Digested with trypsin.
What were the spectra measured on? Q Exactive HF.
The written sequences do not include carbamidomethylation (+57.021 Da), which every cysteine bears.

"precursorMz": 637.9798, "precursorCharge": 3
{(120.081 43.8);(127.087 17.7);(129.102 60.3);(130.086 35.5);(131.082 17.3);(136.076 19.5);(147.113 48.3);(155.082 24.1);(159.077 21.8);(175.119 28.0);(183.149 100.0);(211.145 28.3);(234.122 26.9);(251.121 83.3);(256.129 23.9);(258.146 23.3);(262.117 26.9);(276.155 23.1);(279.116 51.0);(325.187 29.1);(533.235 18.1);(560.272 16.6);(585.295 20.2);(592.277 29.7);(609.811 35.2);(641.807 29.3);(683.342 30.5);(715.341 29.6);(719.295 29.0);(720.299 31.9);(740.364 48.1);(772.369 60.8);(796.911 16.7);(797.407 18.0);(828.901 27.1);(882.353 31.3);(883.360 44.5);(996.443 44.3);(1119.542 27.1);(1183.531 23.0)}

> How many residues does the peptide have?
It has 16 residues.

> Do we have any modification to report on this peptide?
Yes - oxidation on M10.

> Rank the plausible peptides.
TGPLNFVTCM(+15.99)RETLEK
Conf.: firm, 99%

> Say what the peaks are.
772.369 (y12^2), 129.102 (y1-18), 147.113 (y1), 740.364 (y12-64^2), 120.081 (F immonium), 130.086 (y1-17), 609.811 (y10-64^2), 683.342 (y11-64^2), 592.277 (y9^2), 715.341 (y11^2), 641.807 (y10^2), 325.187 (internal PLN), 1119.542 (y9-64), 828.901 (y13^2), 256.129 (b3), 258.146 (y2-18), 276.155 (y2), 1183.531 (y9), 159.077 (b2), 585.295 (y14^3), 533.235 (y8-17^2), 797.407 (y13-64^2 iso1), 131.082 (a2), 796.911 (y13-64^2)